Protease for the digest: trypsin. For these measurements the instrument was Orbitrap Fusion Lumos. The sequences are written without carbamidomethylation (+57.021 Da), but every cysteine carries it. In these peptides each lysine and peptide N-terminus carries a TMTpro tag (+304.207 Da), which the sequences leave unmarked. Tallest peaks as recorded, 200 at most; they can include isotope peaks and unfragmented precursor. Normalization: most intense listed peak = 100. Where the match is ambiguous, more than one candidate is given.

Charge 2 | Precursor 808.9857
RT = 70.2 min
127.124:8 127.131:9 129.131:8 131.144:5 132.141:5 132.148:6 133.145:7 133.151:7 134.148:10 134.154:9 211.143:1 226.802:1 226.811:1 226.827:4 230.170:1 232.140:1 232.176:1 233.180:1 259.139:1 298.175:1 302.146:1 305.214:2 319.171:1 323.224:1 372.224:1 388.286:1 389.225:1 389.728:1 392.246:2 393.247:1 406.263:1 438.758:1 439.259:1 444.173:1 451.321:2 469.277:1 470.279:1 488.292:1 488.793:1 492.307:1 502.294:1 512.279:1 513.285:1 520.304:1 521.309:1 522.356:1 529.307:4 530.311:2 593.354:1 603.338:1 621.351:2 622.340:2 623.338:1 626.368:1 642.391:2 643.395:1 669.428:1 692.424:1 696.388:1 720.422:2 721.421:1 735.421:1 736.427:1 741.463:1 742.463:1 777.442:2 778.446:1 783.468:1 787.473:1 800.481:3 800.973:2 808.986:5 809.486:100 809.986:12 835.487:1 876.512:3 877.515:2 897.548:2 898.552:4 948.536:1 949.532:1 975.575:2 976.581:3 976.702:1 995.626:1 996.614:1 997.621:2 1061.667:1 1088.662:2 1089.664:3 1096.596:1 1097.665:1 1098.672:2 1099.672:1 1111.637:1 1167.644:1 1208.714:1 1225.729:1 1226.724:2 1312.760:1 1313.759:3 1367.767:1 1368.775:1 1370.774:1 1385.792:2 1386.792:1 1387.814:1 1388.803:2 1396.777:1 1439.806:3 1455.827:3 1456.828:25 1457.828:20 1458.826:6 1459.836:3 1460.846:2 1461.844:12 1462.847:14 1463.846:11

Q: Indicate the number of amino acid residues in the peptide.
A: A total of 13 residues.

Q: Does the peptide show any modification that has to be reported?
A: Modifications to report: none.

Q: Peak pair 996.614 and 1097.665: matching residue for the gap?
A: The spacing comes out at 101.051. That corresponds to threonine (T), residue mass 101.048.

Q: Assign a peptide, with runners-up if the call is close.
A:
1) SQTVGVVLPLSGR - 0.99

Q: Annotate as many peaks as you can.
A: y2 at 232.140, y3 at 319.171, y5 at 529.307, y6 at 642.391, y7 at 741.463, y9 at 897.548, y10 at 996.614, y11 at 1097.665, y12 at 1225.729, b1 at 392.246, b2 at 520.304, b3 at 621.351, b4 at 720.422, b5 at 777.442, b6 at 876.512, b7 at 975.575, b8 at 1088.662, y3-NH3 at 302.146, y5-NH3 at 512.279, b2-H2O at 502.294, b3-H2O at 603.338, a2 at 492.307, a3 at 593.354, a4 at 692.424, parent^2 at 808.986, int(PLS) at 298.175, tag ion at 305.214, reporter ion at 127.124, reporter ion at 127.131, reporter ion at 129.131, reporter ion at 131.144, reporter ion at 132.141, reporter ion at 132.148, reporter ion at 133.145, reporter ion at 133.151, reporter ion at 134.148, reporter ion at 134.154, b1 iso1 at 393.247, y5-NH3 iso1 at 513.285, b2 iso1 at 521.309, y5 iso1 at 530.311, y6 iso1 at 643.395, b4 iso1 at 721.421, y7 iso1 at 742.463, b5 iso1 at 778.446, b6 iso1 at 877.515

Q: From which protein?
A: Branched-chain amino acid transport system substrate-binding protein (livJ, Q6MGQ1), residues 178 to 190.

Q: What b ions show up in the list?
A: b1, b2, b3, b4, b5, b6, b7 and b8.

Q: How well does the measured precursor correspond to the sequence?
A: Compared with the calculated m/z (808.9864), the error amounts to -0.8 ppm.

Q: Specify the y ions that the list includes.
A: y2, y3, y5, y6, y7, y9, y10, y11 and y12.